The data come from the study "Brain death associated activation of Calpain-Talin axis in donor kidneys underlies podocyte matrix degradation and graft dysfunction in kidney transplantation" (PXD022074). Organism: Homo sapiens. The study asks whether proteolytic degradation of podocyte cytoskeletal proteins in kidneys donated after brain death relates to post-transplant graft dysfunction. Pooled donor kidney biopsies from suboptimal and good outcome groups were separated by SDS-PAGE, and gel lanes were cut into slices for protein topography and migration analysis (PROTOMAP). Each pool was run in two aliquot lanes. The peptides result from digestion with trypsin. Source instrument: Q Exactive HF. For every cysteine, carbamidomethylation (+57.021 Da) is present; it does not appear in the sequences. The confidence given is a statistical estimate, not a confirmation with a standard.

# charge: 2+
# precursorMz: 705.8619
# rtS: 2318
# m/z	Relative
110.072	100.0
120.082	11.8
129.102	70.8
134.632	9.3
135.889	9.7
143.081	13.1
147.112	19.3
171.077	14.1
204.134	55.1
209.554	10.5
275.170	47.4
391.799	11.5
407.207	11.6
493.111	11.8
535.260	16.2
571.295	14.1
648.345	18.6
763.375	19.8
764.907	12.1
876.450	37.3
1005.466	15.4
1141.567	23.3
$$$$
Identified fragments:
110.072	imm H
129.102	y1-H2O
143.081	a2
147.112	y1
171.077	b2
204.134	y2
275.170	y3
407.207	b4
535.260	b5
571.295	y10^2
648.345	b6
763.375	y7
876.450	y8
1005.466	b9-H2O
1141.567	y10
Assignment: [Acetyl]-GAVHQLCQSLAGK
Estimated confidence: 85%
Elemental formula: C59H99N19O19S; Monoisotopic mass: 1409.7085 Da; Precursor mass error: +0.5 ppm; Protein: Dihydropteridine reductase (QDPR, P09417); Location: 155-167; Organism: Homo sapiens; Observed mass: 1409.709 Da; Order not shown by the fragments: G1-A2, C7-L10